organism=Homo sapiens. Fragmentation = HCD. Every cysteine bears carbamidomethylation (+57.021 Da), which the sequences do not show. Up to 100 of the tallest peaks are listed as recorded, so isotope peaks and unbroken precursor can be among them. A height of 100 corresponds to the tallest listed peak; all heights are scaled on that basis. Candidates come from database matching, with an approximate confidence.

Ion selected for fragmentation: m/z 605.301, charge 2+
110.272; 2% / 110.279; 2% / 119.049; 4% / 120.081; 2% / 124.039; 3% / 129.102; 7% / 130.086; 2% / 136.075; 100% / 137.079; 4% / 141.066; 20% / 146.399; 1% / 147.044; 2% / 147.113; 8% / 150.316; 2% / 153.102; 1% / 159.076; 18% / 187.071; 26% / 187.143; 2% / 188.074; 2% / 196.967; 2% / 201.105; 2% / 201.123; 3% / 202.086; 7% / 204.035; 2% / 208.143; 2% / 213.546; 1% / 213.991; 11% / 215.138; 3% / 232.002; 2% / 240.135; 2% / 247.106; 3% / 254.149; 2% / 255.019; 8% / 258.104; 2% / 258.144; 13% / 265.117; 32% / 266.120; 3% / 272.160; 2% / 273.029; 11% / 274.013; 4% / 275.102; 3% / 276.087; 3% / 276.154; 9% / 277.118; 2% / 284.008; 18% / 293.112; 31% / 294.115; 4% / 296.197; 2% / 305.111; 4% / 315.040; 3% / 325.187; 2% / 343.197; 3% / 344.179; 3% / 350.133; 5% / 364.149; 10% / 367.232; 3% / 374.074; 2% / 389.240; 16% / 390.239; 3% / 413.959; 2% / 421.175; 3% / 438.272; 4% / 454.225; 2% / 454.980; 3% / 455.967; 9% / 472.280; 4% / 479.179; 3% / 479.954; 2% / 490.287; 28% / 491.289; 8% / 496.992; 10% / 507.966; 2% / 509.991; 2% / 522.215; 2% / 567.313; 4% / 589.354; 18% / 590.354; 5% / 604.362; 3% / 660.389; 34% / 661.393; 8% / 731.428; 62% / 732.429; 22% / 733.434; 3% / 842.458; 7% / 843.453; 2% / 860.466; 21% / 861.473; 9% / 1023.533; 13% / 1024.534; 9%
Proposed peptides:
1. GEYEAAVTLEK	almost certain
Chemical formula: C53H84N12O20
Calculated monoisotopic mass: 1208.5925 Da
Intensity explained: 75%
Backbone bonds with an ion: 9 of 10
Protein: Ankyrin repeat domain-containing protein 1 (ANKRD1, Q15327)
Taxon: Homo sapiens
Neutral mass: 1208.587 Da
Order taken from the database: G1-E2
Fragment assignments: y1-H2O (129.102); y1-NH3 (130.086); imm(Y) (136.075); imm(Y) isotope (137.079); y1 (147.113); a2 (159.076); b2 (187.071); int(TL-CO) (187.143); b2 isotope (188.074); int(VT) (201.123); int(TL) (215.138); int(AVT-H2O) (254.149); y2-H2O (258.144); int(EY-CO) (265.117); int(EY-CO) isotope (266.120); int(AVT) (272.160); int(EY-H2O) (275.102); y2 (276.154); int(EY) (293.112); int(EY) isotope (294.115); int(AAVT) (343.197); int(TLE) (344.179); b3 (350.133); int(YEA) (364.149); y3 (389.240); y4-H2O (472.280); b4 (479.179); y4 (490.287); y4 isotope (491.289); y5 (589.354); y5 isotope (590.354); y6 (660.389); y6 isotope (661.393); y7 (731.428); y7 isotope (732.429); y7 2nd isotope (733.434); y8-H2O (842.458); y8-H2O isotope (843.453); y8 (860.466); y8 isotope (861.473); y9 (1023.533); y9 isotope (1024.534)